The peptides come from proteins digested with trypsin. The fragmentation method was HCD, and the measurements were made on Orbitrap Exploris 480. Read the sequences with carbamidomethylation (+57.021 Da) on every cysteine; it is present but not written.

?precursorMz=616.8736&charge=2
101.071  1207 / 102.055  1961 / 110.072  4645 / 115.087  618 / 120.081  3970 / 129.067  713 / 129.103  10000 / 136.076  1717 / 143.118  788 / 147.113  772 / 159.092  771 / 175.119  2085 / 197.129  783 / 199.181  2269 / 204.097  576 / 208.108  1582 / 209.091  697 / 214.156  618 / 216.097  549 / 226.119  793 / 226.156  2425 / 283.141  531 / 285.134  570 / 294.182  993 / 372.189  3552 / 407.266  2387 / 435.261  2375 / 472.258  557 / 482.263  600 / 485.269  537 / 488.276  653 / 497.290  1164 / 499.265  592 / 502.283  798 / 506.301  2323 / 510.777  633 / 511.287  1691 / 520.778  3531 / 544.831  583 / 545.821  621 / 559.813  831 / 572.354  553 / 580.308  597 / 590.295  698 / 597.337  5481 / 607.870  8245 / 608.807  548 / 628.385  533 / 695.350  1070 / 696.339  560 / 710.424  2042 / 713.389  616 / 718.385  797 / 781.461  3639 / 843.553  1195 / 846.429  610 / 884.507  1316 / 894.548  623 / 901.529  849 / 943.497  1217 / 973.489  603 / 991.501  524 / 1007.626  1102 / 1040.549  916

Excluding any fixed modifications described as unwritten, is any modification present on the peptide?
No, there is none to report.

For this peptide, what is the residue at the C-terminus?
A, that is, alanine.

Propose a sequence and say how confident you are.
QPLIALPKPANA [99%]

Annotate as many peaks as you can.
607.870 parent-H2O 2+, 597.337 y(6), 781.461 y(8), 372.189 y(4), 435.261 b(4)-NH3, 506.301 b(5)-NH3, 710.424 y(7), 208.108 b(2)-H2O, 101.071 a(1), 843.553 b(8)-H2O, 1007.626 y(10), 226.119 b(2), 209.091 b(2)-NH3, 894.548 y(9), 580.308 y(6)-NH3, 204.097 y(2), 572.354 b(11) 2+, 283.141 internal-PAN

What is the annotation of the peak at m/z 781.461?
m/z 781.461 is due to y(8), that is, the last 8 residues (ALPKPANA), charge 1+.

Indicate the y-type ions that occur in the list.
y2, y4, y6, y7, y8, y9 and y10.

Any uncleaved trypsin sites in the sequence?
No missed cleavages.

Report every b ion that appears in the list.
b2 and b11.